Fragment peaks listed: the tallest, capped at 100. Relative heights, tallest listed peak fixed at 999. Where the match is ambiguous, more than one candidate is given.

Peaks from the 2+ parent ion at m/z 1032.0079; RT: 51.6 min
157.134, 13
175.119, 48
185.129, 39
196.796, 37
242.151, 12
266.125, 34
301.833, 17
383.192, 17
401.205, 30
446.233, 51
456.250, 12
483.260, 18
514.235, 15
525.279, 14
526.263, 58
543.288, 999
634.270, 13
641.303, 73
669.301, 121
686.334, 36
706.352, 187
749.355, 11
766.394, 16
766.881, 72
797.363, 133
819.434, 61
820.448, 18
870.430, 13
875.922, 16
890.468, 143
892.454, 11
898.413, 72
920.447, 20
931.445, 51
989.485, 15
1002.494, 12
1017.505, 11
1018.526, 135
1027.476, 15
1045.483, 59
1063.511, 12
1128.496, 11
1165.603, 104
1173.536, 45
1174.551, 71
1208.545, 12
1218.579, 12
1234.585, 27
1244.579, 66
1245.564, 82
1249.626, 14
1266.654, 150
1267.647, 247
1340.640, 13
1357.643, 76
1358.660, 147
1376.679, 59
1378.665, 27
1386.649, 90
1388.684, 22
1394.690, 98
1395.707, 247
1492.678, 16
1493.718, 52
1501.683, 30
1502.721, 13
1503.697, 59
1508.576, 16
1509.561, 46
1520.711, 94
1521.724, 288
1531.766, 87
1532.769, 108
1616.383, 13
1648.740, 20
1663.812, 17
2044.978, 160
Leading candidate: ALESMHQTFQALYPPSSR
Confidence: confident, 99%
Modifications: none
Molecular formula: C91H139N25O28S
Mass error: +3.4 ppm
Bonds covered: 13 of 17
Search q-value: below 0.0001
Protein: 3-phytase (SMACR_08881, A0A8S9A3P7)
Precursor neutral mass: 2062.001 Da
Order not fixed by the main ion series: A1-L2, E3-S4, P15-S17
Labelled peaks: y1 at 175.119 | y4 at 446.233 | y5 at 543.288 | y6 at 706.352 | y7 at 819.434 | y8 at 890.468 | y9 at 1018.526 | y10 at 1165.603 | y11 at 1266.654 | y12 at 1394.690 | y13 at 1531.766 | y13^2+ at 766.394 | b2 at 185.129 | b4 at 401.205 | b6 at 669.301 | b7 at 797.363 | b8 at 898.413 | b9 at 1045.483 | b10 at 1173.536 | b11 at 1244.579 | b12 at 1357.643 | b13 at 1520.711 | y5-H2O at 525.279 | y5-NH3 at 526.263 | y11-NH3 at 1249.626 | y12-H2O at 1376.679 | y16-NH3^2+ at 931.445 | b4-H2O at 383.192 | b5-H2O at 514.235 | b9-H2O at 1027.476 | b12-NH3 at 1340.640 | b13-H2O at 1502.721 | b13-NH3 at 1503.697 | a2 at 157.134 | a6 at 641.303 | internal HQ at 266.125 | y13 isotope at 1532.769

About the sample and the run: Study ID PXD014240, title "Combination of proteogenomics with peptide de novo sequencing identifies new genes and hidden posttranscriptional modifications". The origin of the sample is Sordaria macrospora. Recorded for this sample: strain: R19027 (wild type); genotype: wild type; genome: PRJNA391581; material: mycelium; time: 7 days; medium: BMM liquid medium; method: trypsin digestion, pH 8. Digestion protease: trypsin.